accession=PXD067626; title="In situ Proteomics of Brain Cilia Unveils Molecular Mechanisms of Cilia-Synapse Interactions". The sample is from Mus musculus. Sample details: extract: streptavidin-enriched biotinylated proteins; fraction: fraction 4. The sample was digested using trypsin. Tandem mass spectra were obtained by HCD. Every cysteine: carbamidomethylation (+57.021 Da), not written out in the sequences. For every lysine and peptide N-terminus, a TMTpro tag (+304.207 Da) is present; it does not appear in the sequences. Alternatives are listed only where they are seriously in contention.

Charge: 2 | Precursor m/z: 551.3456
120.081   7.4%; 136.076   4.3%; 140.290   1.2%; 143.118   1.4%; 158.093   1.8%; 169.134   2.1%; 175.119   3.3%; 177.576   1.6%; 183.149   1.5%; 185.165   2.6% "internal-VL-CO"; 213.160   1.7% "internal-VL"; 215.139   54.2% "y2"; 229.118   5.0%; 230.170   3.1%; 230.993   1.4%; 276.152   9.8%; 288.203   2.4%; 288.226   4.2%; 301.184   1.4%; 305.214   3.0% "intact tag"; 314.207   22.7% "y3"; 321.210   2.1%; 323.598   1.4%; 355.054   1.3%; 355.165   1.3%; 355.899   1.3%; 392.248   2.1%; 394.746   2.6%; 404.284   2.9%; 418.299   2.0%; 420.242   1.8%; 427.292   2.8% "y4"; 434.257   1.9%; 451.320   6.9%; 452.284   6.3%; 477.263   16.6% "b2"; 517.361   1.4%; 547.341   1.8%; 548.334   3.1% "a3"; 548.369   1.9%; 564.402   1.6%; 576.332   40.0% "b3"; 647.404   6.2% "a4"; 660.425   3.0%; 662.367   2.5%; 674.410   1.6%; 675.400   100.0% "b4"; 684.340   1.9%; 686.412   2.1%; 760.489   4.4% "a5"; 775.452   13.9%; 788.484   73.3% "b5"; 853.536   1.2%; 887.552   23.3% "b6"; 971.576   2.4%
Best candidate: GDVVLVVP
Reliability: 98%
PTMs: only the fixed ones
Elemental formula: C45[13C]7H89N9[15N]2O14
Precursor error: +0.0 ppm
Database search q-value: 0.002
Precursor neutral mass: 1100.677 Da
Termini: one end was not made by the enzyme
Order taken from the database: G1-D2, V7-P8